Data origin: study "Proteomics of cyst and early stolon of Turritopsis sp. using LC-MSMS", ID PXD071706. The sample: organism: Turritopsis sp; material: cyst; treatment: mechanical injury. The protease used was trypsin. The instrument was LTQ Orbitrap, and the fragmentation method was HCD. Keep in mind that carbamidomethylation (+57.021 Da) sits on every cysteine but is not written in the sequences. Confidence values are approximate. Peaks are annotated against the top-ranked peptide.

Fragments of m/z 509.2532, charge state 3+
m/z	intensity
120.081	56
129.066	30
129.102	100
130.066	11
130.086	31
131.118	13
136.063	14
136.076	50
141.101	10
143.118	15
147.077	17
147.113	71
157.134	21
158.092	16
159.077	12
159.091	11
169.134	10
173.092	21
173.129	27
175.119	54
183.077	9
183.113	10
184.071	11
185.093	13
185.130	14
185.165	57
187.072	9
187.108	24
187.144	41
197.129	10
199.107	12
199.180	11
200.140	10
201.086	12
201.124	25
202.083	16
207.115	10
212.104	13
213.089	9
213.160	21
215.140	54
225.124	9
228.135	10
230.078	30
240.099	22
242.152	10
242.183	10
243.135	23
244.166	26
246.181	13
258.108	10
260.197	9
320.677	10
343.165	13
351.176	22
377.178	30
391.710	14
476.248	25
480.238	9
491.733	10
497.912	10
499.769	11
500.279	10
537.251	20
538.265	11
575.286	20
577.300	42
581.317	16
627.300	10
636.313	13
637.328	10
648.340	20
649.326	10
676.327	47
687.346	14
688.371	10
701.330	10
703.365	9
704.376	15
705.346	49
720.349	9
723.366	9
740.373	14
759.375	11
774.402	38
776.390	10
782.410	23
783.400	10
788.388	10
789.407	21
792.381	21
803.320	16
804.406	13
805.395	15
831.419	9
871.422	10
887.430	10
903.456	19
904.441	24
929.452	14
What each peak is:
  175.119 y(1) +R
  377.178 y(3) +SD
  577.300 y(5) +SL
  648.340 y(6) +A
  705.346 y(7) +G
  351.176 b(3) +VNH
  537.251 b(4) +W
  636.313 b(5) +V
  575.286 b(11)^2
  676.327 b(13)^2 +SD
  158.092 y(1)-NH3
  687.346 y(7)-H2O
  159.091 imm. W
Call: VNHWVGQGASLSDR
Certainty: secure
Calculated monoisotopic mass: 1524.7433 Da
Mass error: -3.6 ppm
Intensity explained: 18%
Backbone bonds with an ion: 8 of 13
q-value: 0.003
Measured neutral mass: 1524.738 Da